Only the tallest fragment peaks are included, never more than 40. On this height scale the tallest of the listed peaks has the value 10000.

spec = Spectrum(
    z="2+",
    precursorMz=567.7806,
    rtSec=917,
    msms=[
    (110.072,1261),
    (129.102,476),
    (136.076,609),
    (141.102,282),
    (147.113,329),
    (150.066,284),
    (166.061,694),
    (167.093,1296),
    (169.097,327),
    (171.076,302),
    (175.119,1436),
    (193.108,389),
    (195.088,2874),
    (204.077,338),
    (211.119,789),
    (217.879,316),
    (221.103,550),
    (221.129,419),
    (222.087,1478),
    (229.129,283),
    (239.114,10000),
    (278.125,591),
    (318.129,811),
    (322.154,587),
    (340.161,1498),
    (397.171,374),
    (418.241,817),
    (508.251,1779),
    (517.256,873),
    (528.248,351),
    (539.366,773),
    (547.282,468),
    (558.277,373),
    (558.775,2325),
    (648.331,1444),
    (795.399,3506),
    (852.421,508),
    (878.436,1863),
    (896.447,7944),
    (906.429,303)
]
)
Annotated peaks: 175.119 = y1 | 418.241 = y4 | 547.282 = y5 | 648.331 = y6 | 795.399 = y7 | 896.447 = y8 | 517.256 = y9²⁺ | 239.114 = b2 | 340.161 = b3 | 229.129 = y2-NH3 | 878.436 = y8-H2O | 508.251 = y9-H2O²⁺ | 221.103 = b2-H2O | 322.154 = b3-H2O | 211.119 = a2 | 558.775 = p-H2O²⁺ | 110.072 = immonium H
Match: THTFTETAAR [confident, 99%]
Chemical formula: C48H75N15O17
Theoretical neutral mass: 1133.5465 Da
Precursor mass error: +0.1 ppm
Share of listed intensity explained: 72%
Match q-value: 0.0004
Precursor neutral mass: 1133.547 Da

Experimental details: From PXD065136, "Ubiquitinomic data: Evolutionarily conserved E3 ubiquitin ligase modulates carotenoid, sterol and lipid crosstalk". Sample origin: Phaffia rhodozyma. Conditions of this sample: strain: CBS 6938; material: cells; time: 12 h culture; extract: K-ε-GG ubiquitin remnant peptide enrichment. The peptides result from digestion with trypsin. The spectra come from Q Exactive HF-X, and fragmentation was by HCD.